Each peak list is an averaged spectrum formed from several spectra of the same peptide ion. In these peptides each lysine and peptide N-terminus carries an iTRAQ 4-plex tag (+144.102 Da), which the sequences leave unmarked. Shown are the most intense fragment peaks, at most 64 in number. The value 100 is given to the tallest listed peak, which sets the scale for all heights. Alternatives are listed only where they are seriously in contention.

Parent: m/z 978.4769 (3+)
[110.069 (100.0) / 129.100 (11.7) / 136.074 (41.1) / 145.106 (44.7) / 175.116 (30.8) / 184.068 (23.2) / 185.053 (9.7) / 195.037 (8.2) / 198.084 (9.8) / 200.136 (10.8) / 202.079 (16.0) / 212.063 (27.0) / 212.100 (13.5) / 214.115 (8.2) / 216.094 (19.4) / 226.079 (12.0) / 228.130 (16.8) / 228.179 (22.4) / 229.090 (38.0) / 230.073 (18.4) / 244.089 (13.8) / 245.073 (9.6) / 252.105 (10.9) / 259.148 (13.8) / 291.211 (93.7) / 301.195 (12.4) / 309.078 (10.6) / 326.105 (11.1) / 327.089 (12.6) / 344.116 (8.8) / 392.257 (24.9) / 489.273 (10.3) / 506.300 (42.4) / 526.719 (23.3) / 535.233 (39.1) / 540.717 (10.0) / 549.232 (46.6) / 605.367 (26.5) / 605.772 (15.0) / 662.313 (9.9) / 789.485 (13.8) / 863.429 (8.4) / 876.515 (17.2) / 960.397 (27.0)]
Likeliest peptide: NNMNNNNHIINNDNNYSALVNTK (confidence 99%)
Modifications: only the fixed ones
Chemical formula: C115[13C]6H193N39[15N]2O42S
Calculated monoisotopic mass: 2932.4090 Da
Cleavages seen: 11 of 22
Peak labels: imm. H = 110.069 | y1 = 291.211 | b8++ = 549.232 | intact tag = 145.106 | y3 = 506.300 | imm. Y = 136.074 | internal-NN = 229.090 | b7 = 960.397 | y4 = 605.367 | y2 = 392.257 | internal-NT = 216.094 | internal-ND = 230.073 | y7 = 876.515 | internal-IN = 228.130 | internal-ND-CO = 202.079 | b9++ = 605.772 | b1 = 259.148 | y6 = 789.485 | internal-NH = 252.105 | internal-IN-CO = 200.136 | y3-NH3 = 489.273 | b8-NH3++ = 540.717 | b10++ = 662.313 | internal-NT-H2O = 198.084 | internal-NND = 344.116 | internal-VN = 214.115

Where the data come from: Organism(s): Plasmodium falciparum. Fragmentation was done with HCD.